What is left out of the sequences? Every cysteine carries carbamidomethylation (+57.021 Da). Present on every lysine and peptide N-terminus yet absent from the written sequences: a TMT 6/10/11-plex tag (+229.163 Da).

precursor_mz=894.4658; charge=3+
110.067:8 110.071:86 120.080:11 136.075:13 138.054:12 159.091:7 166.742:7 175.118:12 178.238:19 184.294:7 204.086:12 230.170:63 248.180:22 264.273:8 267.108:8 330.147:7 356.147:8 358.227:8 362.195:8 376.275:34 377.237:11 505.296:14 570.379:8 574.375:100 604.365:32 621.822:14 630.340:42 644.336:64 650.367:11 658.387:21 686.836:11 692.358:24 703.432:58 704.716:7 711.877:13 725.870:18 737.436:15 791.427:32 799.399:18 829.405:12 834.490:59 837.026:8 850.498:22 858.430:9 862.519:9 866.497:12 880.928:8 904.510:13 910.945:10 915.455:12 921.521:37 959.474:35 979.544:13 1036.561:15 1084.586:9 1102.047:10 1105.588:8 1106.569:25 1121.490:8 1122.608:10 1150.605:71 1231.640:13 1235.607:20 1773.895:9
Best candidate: QFVVFEGNHYFYSPYPTK, probability 99%
Monoisotopic mass: 2680.3732 Da | Error: +0.9 ppm | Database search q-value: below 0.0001 | Source protein: Dolichyl-diphosphooligosaccharide--protein glycosyltransferase subunit 1 (RPN1, A0ABI7X044) | Location: 152-169 | Taxon: Felis catus | Order not fixed by the main ion series: P16-T17
Fragment assignments:
- 110.071: imm. H
- 120.080: imm. F
- 136.075: imm. Y
- 230.170: whole tag
- 358.227: b1
- 376.275: y1
- 505.296: b2
- 574.375: y3
- 604.365: b3
- 644.336: b9 2+
- 703.432: b4
- 725.870: b10 2+
- 737.436: y4
- 799.399: b11 2+
- 834.490: y5
- 850.498: b5
- 880.928: b12 2+
- 921.521: y6
- 979.544: b6
- 1036.561: b7
- 1084.586: y7
- 1122.608: a8
- 1150.605: b8
- 1231.640: y8

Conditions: Sample: Felis catus. Recorded for this sample: material: kidney cortex. The protein sample was treated with trypsin for digestion. MS instrument: Orbitrap Fusion Lumos.